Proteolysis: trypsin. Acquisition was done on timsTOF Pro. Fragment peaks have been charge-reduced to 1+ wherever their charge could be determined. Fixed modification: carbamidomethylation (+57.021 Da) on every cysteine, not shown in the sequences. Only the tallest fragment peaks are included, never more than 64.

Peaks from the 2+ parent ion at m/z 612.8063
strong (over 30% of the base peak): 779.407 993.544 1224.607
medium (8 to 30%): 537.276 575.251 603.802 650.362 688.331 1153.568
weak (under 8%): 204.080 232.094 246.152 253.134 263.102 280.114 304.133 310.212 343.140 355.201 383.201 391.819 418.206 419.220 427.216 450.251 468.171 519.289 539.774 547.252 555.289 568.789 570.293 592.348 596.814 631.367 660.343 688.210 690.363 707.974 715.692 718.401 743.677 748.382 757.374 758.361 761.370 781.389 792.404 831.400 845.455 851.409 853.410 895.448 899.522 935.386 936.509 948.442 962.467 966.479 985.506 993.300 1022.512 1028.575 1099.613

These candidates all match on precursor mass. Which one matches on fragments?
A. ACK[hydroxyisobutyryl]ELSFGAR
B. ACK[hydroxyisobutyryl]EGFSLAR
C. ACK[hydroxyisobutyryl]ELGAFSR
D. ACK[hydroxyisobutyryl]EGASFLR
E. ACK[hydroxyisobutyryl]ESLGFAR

Answer: A, ACK[hydroxyisobutyryl]ELSFGAR.

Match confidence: 0.90
Ions assigned: a2 = 204.080, y2 = 246.152, a3 = 418.206, y4 = 450.251, y5 = 537.276, a4 = 547.252, b4 = 575.251, parent-H2O(2+) = 603.802, y6 = 650.362, a5 = 660.343, b5 = 688.331, y7 = 779.407, y8 = 993.544, y9 = 1153.568, parent = 1224.607